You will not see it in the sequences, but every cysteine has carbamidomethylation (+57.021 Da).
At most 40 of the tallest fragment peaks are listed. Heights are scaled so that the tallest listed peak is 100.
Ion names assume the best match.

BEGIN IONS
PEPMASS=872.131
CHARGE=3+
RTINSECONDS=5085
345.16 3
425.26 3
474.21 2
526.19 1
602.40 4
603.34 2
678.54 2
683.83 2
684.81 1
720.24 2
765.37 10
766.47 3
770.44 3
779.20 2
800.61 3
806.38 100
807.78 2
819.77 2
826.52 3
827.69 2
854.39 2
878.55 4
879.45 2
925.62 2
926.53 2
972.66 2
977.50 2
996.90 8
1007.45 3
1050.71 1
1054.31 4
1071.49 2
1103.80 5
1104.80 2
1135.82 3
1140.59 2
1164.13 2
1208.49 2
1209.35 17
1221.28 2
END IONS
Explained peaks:
ion	m/z
y3	345.16
y4	474.21
y5	602.40
y5+i	603.34
y6	765.37
y6+i	766.47
y13²⁺ or y21³⁺	806.38
y7	878.55
y7+i	879.45
b17²⁺	925.62
y8	977.50
y17²⁺	996.90
b19²⁺	1071.49
y19²⁺	1103.80
b20²⁺	1135.82
y9	1140.59
Peptide: VVPIVDPGVKEDPEYVIYQEGIR (very high)
Mods: none
Chemical formula: C120H188N28O37
Theoretical neutral mass: 2613.3690 Da
Explained intensity: 70%
Protein's organism: Thermaerobacillus caldiproteolyticus

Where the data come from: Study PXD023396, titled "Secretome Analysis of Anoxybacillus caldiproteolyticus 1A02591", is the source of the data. The analysed material came from Thermaerobacillus caldiproteolyticus. Digestion of the proteins employed trypsin. Precursors were fragmented using CID; instrument: LTQ Orbitrap Elite. Fragment tolerance: 0.5 m/z.